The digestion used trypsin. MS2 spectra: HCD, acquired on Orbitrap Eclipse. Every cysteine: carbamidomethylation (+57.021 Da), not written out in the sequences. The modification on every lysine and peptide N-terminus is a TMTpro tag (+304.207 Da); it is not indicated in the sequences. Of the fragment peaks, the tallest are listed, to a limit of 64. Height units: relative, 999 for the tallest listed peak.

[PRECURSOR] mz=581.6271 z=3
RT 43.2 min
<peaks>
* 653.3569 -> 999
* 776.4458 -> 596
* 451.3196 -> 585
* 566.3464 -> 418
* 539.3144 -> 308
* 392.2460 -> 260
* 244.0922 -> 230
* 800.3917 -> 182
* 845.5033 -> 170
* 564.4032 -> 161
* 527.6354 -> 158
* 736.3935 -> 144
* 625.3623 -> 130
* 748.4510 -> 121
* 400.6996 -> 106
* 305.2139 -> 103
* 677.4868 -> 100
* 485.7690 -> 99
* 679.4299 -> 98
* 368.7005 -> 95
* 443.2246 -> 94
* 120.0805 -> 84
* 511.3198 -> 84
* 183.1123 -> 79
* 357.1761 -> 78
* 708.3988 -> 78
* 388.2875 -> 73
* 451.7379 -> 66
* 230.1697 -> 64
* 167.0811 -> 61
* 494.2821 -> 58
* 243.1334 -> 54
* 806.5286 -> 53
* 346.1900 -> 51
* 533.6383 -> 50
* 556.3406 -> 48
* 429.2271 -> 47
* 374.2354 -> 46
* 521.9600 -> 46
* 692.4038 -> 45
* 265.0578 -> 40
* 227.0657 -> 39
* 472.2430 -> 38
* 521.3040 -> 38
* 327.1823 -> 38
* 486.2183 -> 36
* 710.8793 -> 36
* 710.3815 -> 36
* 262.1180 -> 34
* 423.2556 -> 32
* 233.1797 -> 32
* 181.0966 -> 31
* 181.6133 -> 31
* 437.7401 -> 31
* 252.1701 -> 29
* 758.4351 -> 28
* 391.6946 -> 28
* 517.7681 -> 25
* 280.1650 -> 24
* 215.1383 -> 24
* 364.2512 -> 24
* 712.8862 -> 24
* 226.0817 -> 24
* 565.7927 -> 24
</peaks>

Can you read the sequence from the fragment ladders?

Since the precursor at m/z 581.6271 has charge 3+, its neutral mass is 1741.859 Da.

y series from the C-terminal end, starting value H2O + H+ (19.018):
y1 451.3196: +432.3018 = K(+304.21)
y2 566.3464: +115.0268 = D
y3 679.4299: +113.0835 = L/I
From the last y ion to the whole peptide (MH+): 1063.44 = a gap, not read here

For the b series, read from the N-terminus and start from a proton (1.007):
b1 392.2460: +391.2387 = S with the terminal +304.21
b2 539.3144: +147.0684 = F
b3 653.3569: +114.0425 = N
b4 800.3917: +147.0348 = M(+15.99)

The complement of y 679.4299 lies 264.05 from b 800.3917: a gap, not read here

Putting the steps together: SFNM[+15.9949][264.05]LDK. This is not a full sequence. Leu and Ile weigh the same, so both are written L.

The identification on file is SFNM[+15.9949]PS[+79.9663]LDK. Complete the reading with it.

PS[+79.9663] accounts for the 264.05 gap (calc. 264.051).
The peptide's calculated mass is 1741.861 Da.

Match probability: 99%
Assigned peaks: y1 = 451.3196 | y2 = 566.3464 | y3 = 679.4299 | y5++ = 472.2430 | b1 = 392.2460 | b2 = 539.3144 | b3 = 653.3569 | b4 = 800.3917 | y4-H3PO4 = 748.4510 | y5-H3PO4 = 845.5033 | y5-H3PO4++ = 423.2556 | b2-H2O = 521.3040 | b4-CH4SO = 736.3935 | a1 = 364.2512 | a2 = 511.3198 | a3 = 625.3623 | int. FN = 262.1180 | int. PS[+79.9663] = 265.0578 | F immonium = 120.0805 | cleaved tag = 305.2139